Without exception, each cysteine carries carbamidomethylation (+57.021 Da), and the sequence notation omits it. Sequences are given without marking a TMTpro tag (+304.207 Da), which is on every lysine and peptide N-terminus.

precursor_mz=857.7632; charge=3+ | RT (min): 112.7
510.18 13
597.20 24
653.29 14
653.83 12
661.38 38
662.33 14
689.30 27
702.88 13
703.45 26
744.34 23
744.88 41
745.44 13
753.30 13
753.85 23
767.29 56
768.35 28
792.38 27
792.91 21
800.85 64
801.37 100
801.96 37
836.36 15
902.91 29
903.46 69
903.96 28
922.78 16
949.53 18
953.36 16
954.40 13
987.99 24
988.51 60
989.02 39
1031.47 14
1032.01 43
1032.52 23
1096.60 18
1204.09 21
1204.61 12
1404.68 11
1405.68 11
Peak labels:
- b15^2+, 903.46
- b13-H2O^2+, 800.85
- b17^2+, 988.51
- y8, 767.29
- b18^2+, 1032.01
- b4, 661.38
- y8 isotope, 768.35
- y6, 597.20
- b12-H2O^2+, 744.34
- b12^2+, 753.85
- b22^2+, 1204.09
- y10, 953.36
- y9-H2O, 836.36
- b4 isotope, 662.33
- y5, 510.18
- b11^2+, 702.88
- b11 isotope, 1405.68
- b11, 1404.68
Sequence: GEGLPADVDFVTLVSGLSDGGDF
Confidence: 0.90
Other contenders: none found
Modified residues: only the fixed ones
Chemical formula: C108[13C]7H176N24[15N]2O40
Mass error: -1.4 ppm
Matched intensity: 49%
Taxon: Streptomyces formicae
Measured neutral mass: 2570.268 Da
Termini: one end was not made by the enzyme
Order not shown by the fragments: G1-L4, P5-V11, V14-S15, G16-L17, D19-D22

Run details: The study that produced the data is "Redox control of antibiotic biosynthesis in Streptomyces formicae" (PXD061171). Organism of origin: Streptomyces formicae. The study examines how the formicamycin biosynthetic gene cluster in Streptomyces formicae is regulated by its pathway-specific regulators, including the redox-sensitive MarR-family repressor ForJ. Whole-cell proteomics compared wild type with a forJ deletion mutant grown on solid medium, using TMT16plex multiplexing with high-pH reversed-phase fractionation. Recorded for this sample: material: whole-cell biomass; medium: SFM agar; time: 5 days growth. Digest: trypsin. Fragment spectra were generated by CID and measured on Orbitrap Eclipse. MS2 resolution: low (0.5 m/z tolerance).